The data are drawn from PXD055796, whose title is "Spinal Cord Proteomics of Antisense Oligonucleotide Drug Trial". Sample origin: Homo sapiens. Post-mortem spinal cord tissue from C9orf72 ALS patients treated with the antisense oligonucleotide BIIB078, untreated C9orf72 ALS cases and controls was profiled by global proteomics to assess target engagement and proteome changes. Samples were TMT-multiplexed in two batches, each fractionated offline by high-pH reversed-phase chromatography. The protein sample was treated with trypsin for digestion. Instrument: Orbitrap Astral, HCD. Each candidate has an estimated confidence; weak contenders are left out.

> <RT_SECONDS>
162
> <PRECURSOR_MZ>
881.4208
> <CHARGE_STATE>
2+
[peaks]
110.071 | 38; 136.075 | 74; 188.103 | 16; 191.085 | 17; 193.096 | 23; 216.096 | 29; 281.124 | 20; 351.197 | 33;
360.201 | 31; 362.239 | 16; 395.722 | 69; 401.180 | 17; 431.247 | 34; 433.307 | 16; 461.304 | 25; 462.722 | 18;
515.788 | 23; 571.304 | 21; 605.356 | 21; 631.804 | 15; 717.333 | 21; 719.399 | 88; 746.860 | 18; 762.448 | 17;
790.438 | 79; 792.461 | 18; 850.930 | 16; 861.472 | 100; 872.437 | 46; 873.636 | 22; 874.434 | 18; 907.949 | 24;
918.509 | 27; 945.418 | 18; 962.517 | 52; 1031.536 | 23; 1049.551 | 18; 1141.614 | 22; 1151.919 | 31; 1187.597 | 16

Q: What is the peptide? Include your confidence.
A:
* [TMTpro]-GVGSNAATSQM[Oxidation]AGGYA: 99%

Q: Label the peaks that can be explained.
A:
ion	m/z
imm Y	136.075
internal SQ-CO	188.103
internal SQ	216.096
b1	362.239
a2	433.307
b2	461.304
b4	605.356
b5	719.399
b6	790.438
b7	861.472
b8	962.517
b9-H2O	1031.536
b9	1049.551

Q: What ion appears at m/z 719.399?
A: Assignment for m/z 719.399: b5, i.e. the first 5 residues (GVGSN), charge 1+.

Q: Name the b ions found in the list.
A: b1, b2, b4, b5, b6, b7, b8 and b9.

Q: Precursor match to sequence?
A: Since the calculated m/z is 881.4235, the error works out to -3.0 ppm.